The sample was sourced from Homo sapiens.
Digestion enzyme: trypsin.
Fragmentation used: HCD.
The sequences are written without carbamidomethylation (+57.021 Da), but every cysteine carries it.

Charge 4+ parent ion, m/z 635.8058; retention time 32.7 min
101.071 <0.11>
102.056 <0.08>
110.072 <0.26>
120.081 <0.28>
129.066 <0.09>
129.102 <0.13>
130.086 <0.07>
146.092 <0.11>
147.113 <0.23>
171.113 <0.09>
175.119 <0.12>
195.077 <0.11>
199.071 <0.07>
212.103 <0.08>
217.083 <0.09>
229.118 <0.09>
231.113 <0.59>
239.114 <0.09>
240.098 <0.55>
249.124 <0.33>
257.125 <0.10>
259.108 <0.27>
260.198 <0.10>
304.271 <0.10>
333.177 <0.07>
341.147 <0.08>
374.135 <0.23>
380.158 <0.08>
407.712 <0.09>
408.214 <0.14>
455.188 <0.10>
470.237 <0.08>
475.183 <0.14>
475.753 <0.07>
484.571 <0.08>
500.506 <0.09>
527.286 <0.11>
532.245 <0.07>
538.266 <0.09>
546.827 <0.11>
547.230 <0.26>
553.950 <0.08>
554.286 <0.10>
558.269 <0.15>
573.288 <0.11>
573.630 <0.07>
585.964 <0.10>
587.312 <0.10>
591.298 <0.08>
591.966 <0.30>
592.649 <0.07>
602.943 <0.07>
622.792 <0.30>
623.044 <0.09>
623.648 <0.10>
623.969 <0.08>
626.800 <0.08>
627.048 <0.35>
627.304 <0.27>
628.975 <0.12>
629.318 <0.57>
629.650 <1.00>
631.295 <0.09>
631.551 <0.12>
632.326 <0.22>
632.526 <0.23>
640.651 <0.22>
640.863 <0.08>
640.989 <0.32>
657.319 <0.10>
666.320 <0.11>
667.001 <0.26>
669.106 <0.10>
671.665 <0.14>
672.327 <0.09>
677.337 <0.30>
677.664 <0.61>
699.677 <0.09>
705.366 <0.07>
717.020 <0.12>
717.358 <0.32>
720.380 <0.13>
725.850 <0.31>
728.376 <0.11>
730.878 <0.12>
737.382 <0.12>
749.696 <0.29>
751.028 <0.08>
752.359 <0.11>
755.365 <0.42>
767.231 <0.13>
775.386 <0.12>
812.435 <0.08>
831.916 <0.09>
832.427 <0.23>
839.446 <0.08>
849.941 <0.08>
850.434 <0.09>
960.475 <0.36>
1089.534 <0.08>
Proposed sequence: EFDTQEQLVHHINNDHIHGEK
Certainty: almost certain
Elemental formula: C109H162N34O37; Share of listed intensity explained: 28%; Bonds covered: 12 of 20; Organism: Homo sapiens; Neutral mass: 2539.194 Da; Order not fixed by the main ion series: E1-F2, T4-Q5, E6-Q7, H11-I12, N13-D15, H16-I17, G19-E20
Annotated peaks: y19^3 (755.365) | y16^2 (960.475) | a2 (249.124) | y16^3 M+1 (640.989) | y12^2 (725.850) | imm F (120.081) | b2-H2O (259.108) | imm H (110.072) | y1 (147.113) | b3-H2O (374.135) | y16^3 (640.651) | b4-H2O (475.183) | y1-H2O (129.102) | y6 (720.380) | y13^2 (775.386) | y18^3 (717.020) | precursor-NH3^4 (631.551) | imm Q (101.071) | y11^2 (657.319) | precursor-H2O^4 (631.295) | y14^2 (831.916) | y4 (470.237) | a1 (102.056) | y3 (333.177) | y9^2 (532.245) | y1-NH3 (130.086)